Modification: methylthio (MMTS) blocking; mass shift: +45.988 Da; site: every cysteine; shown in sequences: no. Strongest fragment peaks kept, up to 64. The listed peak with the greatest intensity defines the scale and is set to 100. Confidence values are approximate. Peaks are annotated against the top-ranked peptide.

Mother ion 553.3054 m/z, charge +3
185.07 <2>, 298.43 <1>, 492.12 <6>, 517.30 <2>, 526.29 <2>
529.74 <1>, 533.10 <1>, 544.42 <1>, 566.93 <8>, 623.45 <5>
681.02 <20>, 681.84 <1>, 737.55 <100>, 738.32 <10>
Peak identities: 185.07 [b2+] | 492.12 [y12+++] | 517.30 [y4+] | 526.29 [b5+] | 566.93 [y9++] | 623.45 [y10++] | 681.02 [y11++] | 737.55 [y12++]
Top candidate: AILDIVNWSEVSRR
Confidence in the match: fairly high
Other contenders: nothing close
Molecular formula: C73H120N22O22
Bonds covered: 5 of 13
Measured neutral mass: 1656.894 Da
Residues whose order the peaks leave open: A1-I2, V6-E10, V11-R14

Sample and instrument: The biological source of the sample is Bemisia tabaci. Conditions of this sample: material: whole adult insects; medium: cotton seedlings. The digesting enzyme was trypsin. The spectra were recorded on LTQ Orbitrap Velos. MS2 resolution: low (0.5 m/z tolerance).